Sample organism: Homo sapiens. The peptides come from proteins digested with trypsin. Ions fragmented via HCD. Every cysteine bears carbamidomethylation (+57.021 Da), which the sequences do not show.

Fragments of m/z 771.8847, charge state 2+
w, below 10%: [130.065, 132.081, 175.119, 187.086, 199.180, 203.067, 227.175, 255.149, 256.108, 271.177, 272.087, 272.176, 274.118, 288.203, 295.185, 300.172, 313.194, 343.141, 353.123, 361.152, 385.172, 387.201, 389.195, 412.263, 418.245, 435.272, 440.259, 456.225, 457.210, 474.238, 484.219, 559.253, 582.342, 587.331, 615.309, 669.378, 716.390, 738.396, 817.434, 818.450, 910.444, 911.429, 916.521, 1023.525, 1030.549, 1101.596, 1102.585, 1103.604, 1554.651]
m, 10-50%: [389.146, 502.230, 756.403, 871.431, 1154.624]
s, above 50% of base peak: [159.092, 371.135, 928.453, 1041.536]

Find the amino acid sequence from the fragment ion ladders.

Converting the precursor at m/z 771.8847 (2+) to neutral mass gives 1541.755 Da.

We read the y series from the C-terminus, starting from water plus a proton (19.018):
y1 175.119: +156.101 = R
y2 288.203: +113.084 = L/I
y3 435.272: +147.069 = F
y4 582.342: +147.070 = F
y5 669.378: +87.036 = S
y6 756.403: +87.025 = S
y7 871.431: +115.028 = D
y8 928.453: +57.022 = G
y9 1041.536: +113.083 = L/I
y10 1154.624: +113.088 = L/I
Whole peptide (MH+) minus the last y ion: 388.14 = a gap (residues unknown)

For the b series, read from the N-terminus and start from a proton (1.007):
b2 203.067: +202.060 = a gap that fits A + M, or D + S (order open)
b3 389.146: +186.079 = W
b4 502.230: +113.084 = L/I
b5 615.309: +113.079 = L/I

From these steps alone: [202.060]WLLGDSSFFLR. Mass does not tell L from I, so L stands for either.

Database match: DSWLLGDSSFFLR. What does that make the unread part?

202.060: DS, 202.059 by calculation
Calculated mass 1541.751 Da; observed 1541.755 Da.

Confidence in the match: very high, 99%
Ion assignments:
y1+ 175.119
y2+ 288.203
y3+ 435.272
y4+ 582.342
y5+ 669.378
y6+ 756.403
y7+ 871.431
y8+ 928.453
y9+ 1041.536
y10+ 1154.624
b2+ 203.067
b3+ 389.146
b4+ 502.230
b5+ 615.309
y2-NH3+ 271.177
y3-NH3+ 418.245
y6-H2O+ 738.396
y8-H2O+ 910.444
y8-NH3+ 911.429
y9-H2O+ 1023.525
b3-H2O+ 371.135
b4-H2O+ 484.219
a3+ 361.152
a4+ 474.238
internal LL-CO 199.180
internal LL 227.175
internal SW-H2O 256.108
internal WL-CO 272.176
internal SW 274.118
internal WL 300.172
internal SWL 387.201
imm. W 159.092